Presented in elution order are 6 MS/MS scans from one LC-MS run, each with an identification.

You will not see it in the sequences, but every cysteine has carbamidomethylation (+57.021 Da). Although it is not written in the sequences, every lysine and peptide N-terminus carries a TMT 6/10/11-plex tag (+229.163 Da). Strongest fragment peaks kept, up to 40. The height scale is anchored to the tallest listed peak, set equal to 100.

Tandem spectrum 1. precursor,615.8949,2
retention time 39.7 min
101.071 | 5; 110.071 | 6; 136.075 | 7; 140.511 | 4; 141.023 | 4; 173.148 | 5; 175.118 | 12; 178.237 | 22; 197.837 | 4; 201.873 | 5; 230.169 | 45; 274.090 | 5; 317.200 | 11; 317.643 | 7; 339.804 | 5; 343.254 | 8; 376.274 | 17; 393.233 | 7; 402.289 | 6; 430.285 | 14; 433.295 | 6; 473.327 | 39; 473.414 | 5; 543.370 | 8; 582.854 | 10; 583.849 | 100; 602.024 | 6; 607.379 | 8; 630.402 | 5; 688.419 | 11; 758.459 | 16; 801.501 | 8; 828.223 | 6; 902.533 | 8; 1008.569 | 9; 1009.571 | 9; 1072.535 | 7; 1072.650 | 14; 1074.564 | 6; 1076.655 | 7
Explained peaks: {"Imm-Q": 101.071, "cleaved tag": 230.169, "b1": 317.200, "y1": 376.274, "a2": 402.289, "b2": 430.285, "y2": 473.327, "b3": 543.370, "parent-NH3^2": 607.379, "b4": 630.402, "y4": 688.419, "b5": 758.459, "y5": 801.501}
First choice: SIISQPK
Match probability: 0.99
Lower-ranked matches: none
Theoretical neutral mass: 1229.7749 Da; Backbone bonds with an ion: 6 of 6; Stretches of unproven order: none

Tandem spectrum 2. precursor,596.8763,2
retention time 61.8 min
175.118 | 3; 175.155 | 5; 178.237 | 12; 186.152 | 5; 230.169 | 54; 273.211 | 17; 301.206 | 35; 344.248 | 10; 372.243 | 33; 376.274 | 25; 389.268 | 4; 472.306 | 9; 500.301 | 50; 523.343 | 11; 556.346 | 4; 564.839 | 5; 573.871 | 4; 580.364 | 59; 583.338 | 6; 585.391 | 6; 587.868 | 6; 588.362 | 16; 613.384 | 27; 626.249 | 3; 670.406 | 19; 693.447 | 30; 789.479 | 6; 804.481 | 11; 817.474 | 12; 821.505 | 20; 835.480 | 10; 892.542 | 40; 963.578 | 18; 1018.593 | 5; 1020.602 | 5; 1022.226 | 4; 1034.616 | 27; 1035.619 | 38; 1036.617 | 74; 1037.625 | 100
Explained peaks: {"cleaved tag": 230.169, "a1": 273.211, "b1": 301.206, "a2": 344.248, "b2": 372.243, "y1": 376.274, "a3": 472.306, "b3": 500.301, "y2": 523.343, "y3": 580.364, "a4": 585.391, "parent-H2O^2": 587.868, "parent-NH3^2": 588.362, "b4": 613.384, "b5": 670.406, "y4": 693.447, "a6": 789.479, "y5-NH3": 804.481, "b6": 817.474, "y5": 821.505, "y6": 892.542}
First choice: AAQLGFK
Match probability: 0.99
Lower-ranked matches: none
Theoretical neutral mass: 1191.7381 Da; Backbone bonds with an ion: 6 of 6; Stretches of unproven order: none

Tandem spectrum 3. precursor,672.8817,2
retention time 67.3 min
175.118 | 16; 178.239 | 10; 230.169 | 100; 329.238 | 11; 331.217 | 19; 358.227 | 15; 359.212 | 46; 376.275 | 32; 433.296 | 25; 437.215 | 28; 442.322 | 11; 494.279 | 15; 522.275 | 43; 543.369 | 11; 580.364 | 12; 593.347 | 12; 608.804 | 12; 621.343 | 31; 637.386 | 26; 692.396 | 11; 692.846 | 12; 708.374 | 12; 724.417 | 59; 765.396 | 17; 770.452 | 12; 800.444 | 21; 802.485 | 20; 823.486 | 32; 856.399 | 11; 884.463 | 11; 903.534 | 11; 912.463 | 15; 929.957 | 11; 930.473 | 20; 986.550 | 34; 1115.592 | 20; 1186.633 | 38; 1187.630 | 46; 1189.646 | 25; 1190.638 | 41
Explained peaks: {"cleaved tag": 230.169, "a1": 331.217, "b1": 359.212, "y1": 376.275, "y2": 433.296, "a2": 494.279, "b2": 522.275, "y3": 580.364, "a3": 593.347, "b3": 621.343, "y4": 637.386, "b4": 708.374, "y5": 724.417, "b5": 765.396, "y6": 823.486, "a6": 884.463, "b6": 912.463, "y7": 986.550}
First choice: EYVSGFGK
Match probability: 0.99
Lower-ranked matches: none
Theoretical neutral mass: 1343.7491 Da; Backbone bonds with an ion: 7 of 7; Stretches of unproven order: none

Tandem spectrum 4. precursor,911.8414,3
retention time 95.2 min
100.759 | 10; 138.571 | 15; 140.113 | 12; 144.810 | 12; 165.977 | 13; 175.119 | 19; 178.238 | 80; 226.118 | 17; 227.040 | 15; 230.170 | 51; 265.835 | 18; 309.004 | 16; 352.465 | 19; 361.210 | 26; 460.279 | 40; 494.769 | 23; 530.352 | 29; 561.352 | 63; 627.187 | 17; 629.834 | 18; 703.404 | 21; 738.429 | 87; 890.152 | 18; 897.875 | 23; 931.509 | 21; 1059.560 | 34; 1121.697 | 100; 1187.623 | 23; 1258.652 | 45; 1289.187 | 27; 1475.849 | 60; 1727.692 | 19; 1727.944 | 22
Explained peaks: {"y1": 175.119, "int PQ": 226.118, "cleaved tag": 230.170, "b1": 361.210, "b2": 460.279, "y8^2": 561.352, "b5": 703.404, "y11^2": 738.429, "b7": 931.509, "b9": 1059.560, "y8": 1121.697, "b10": 1187.623, "b11": 1258.652, "y11": 1475.849}
First choice: MVVSGLDGAQAPQEPPKQGLPR
Match probability: 0.90
Lower-ranked matches: none
Theoretical neutral mass: 2732.5049 Da; Backbone bonds with an ion: 9 of 21; Stretches of unproven order: V3-G5, L6-D7, G8-A9, P12-E14, P15-P21

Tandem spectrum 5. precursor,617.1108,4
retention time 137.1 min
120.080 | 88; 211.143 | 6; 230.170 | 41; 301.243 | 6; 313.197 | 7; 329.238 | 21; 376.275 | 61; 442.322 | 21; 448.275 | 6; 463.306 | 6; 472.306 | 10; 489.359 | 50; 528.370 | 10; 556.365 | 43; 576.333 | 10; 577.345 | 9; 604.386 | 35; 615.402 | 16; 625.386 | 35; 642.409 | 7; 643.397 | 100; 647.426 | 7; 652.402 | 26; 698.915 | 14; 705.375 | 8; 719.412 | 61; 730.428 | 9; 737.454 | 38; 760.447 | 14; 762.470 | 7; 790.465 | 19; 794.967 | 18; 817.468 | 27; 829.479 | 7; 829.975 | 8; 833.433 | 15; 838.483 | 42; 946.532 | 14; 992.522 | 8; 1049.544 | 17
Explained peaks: {"Imm-F": 120.080, "cleaved tag": 230.170, "a1": 301.243, "b1": 329.238, "y1": 376.275, "b2": 442.322, "int KN": 472.306, "y2": 489.359, "a3": 528.370, "b3": 556.365, "y3": 604.386, "a4": 615.402, "b4-H2O": 625.386, "int GLKN": 642.409, "b4": 643.397, "y7^2": 652.402, "y4": 719.412, "y9^2": 737.454, "b10^2": 760.447, "a5": 762.470, "b5": 790.465, "y10^2": 794.967, "b11^2": 817.468, "y11-H2O^2": 829.479, "y11-NH3^2": 829.975, "y11^2": 838.483, "y6": 946.532, "b7": 992.522, "b8": 1049.544}
First choice: VLNSFSDGLKNIDDLK
Match probability: 0.99
Lower-ranked matches: none
Theoretical neutral mass: 2464.4146 Da; Backbone bonds with an ion: 15 of 15; Stretches of unproven order: none

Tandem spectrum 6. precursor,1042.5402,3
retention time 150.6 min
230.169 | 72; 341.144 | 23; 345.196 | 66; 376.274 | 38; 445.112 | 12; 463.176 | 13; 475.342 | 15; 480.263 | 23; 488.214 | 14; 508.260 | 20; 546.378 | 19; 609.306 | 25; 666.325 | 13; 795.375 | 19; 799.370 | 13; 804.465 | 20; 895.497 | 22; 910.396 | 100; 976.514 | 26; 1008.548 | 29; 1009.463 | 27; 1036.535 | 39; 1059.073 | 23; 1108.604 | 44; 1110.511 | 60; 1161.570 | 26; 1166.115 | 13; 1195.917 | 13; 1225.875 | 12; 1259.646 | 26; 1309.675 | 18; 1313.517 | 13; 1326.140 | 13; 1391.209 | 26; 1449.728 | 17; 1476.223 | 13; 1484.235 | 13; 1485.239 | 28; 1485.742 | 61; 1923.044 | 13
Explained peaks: {"cleaved tag": 230.169, "int PEN": 341.144, "b1": 345.196, "y1": 376.274, "y2": 475.342, "a2": 480.263, "int PENF": 488.214, "b2": 508.260, "y3": 546.378, "b3": 609.306, "b4": 666.325, "b5": 795.375, "y5": 804.465, "y14^2": 895.497, "b6": 910.396, "y7": 976.514, "y16^2": 1008.548, "b7": 1009.463, "parent-H2O^3": 1036.535, "y17^2": 1059.073, "y18^2": 1108.604, "b8": 1110.511, "b19^2": 1161.570, "y19^2": 1166.115, "y22^2": 1309.675, "b22^2": 1326.140, "y23^2": 1391.209}
First choice: DYTGEDVTPENFLAVLRGDEEAVK
Match probability: 0.99
Lower-ranked matches: none
Theoretical neutral mass: 3124.5970 Da; Backbone bonds with an ion: 14 of 23; Stretches of unproven order: P9-E10, N11-R17, G18-D19

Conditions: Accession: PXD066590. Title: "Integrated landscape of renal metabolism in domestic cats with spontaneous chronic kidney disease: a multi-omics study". Biological source: Felis catus. Sample details: material: kidney cortex. Proteins were digested with trypsin. Data acquired on Orbitrap Fusion Lumos.